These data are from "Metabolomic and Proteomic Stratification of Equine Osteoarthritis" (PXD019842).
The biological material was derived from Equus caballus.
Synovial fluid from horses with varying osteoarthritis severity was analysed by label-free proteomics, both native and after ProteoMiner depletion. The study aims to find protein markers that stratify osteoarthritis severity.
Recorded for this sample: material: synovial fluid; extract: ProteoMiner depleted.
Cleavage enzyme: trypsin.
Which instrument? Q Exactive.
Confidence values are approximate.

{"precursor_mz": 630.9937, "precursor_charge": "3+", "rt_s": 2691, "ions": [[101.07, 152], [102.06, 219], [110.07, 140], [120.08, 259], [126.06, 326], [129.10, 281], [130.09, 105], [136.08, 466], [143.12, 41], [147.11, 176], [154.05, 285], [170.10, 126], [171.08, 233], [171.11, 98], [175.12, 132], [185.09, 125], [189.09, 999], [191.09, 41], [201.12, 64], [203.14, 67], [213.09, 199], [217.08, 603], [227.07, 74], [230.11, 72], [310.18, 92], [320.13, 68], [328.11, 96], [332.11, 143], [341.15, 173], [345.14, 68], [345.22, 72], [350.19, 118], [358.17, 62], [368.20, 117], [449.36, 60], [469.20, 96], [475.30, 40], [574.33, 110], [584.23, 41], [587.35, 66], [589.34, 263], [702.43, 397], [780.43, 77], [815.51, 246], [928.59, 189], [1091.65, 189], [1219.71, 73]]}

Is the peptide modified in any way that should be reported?
No.

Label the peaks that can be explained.
  147.11 y1
  475.30 y4
  589.34 y5
  702.43 y6
  815.51 y7
  928.59 y8
  1091.65 y9
  1219.71 y10
  780.43 y13++
  217.08 b2
  332.11 b3
  129.10 y1-H2O
  130.09 y1-NH3
  189.09 a2
  185.09 DP-CO internal
  213.09 DP internal
  328.11 DPD internal
  341.15 PDQ internal
  469.20 PDQQ internal
  101.07 Imm-Q
  102.06 Imm-E
  136.08 Imm-Y

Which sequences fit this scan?
SEDPDQQYLILNTARK
Match confidence: 99%
Other candidates: none

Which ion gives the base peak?
The identity of the m/z 189.09 peak is a2: the first 2 residues (SE), charge 1+, minus CO.

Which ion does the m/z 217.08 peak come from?
At m/z 217.08: b2, corresponding to the first 2 residues (SE), charge 1+.

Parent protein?
Vacuolar protein sorting-associated protein 35 (VPS35, F6RC09), residues 500 to 515 (other genes whose proteins hold it: 1).